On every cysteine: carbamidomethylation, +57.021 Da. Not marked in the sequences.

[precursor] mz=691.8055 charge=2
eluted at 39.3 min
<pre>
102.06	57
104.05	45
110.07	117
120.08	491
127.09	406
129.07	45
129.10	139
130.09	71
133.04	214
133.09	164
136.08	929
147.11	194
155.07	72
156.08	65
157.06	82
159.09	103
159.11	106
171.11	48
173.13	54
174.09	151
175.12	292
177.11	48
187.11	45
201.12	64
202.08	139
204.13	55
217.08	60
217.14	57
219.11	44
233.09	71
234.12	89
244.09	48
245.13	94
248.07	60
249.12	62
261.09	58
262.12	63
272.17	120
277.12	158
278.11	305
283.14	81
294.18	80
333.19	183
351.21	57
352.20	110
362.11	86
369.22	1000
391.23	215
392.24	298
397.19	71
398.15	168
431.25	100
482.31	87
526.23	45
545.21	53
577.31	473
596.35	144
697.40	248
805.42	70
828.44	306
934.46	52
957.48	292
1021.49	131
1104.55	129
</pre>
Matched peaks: 147.11 = y1 +K, 333.19 = y2 +W, 577.31 = y4 +PF, 805.42 = y6 +ID, 934.46 = y7 +E, 1021.49 = y8 +S, 202.08 = b2 +NS, 362.11 = b3 +C, 129.10 = y1-H2O, 130.09 = y1-NH3, 174.09 = a2, 102.06 = Imm-E, 120.08 = Imm-F, 133.04 = Imm-C(cam), 159.09 = Imm-W
Proposed peptide: NSCSEIDPFWK
Certainty: almost certain
PTMs: only the fixed ones; Chemical formula: C61H87N15O20S; Monoisotopic mass: 1381.5973 Da; Observed mass: 1381.596 Da; Residues whose order the peaks leave open: N1-S2, I6-D7, P8-F9
Likely interfering peptide: GGYFEMTNLPPR/2 at m/z 691.33, with 175.12 = y1, 272.17 = y2, 278.11 = b3, 369.22 = y3, 482.31 = y4, 596.35 = y5, 697.40 = y6, 828.44 = y7, 957.48 = y8, 1104.55 = y9

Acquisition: The sample originates from Arabidopsis thaliana. Sample details: material: anthers; time: flower stage 12-15; genotype: QQS overexpression (35S:QQS-Flag); extract: anti-FLAG immunoprecipitation. Digest: trypsin. Acquisition: HCD on LTQ.